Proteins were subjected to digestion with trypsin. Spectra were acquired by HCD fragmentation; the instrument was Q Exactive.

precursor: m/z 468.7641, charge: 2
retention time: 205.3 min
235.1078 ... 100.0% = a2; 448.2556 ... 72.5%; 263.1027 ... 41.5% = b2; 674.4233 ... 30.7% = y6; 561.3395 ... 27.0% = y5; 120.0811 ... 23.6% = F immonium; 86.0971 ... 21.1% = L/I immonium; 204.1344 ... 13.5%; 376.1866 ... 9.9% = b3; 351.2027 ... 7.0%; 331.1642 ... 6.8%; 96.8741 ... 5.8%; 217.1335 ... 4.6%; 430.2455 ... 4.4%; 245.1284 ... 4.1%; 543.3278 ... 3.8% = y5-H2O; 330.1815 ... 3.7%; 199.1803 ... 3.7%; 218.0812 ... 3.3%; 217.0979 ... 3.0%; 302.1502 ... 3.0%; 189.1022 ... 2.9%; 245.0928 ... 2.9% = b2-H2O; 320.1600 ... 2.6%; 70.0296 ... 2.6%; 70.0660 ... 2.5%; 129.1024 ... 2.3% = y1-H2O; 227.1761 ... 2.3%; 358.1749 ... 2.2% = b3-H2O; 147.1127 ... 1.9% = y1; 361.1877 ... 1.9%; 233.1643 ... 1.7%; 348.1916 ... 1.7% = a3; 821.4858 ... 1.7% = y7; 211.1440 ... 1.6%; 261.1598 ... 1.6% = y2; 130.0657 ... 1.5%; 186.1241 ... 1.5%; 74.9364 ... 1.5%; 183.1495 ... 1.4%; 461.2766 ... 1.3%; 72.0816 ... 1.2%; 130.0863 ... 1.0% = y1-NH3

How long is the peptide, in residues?
8 residues.

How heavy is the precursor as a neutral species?
935.514 Da, which is the difference m/z − 1.00728 multiplied by 2.

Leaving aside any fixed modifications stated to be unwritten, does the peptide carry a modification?
None to report.

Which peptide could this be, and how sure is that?
DFIAKTNK (high)

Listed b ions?
b2 and b3.

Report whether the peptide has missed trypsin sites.
Yes, 1: after K5.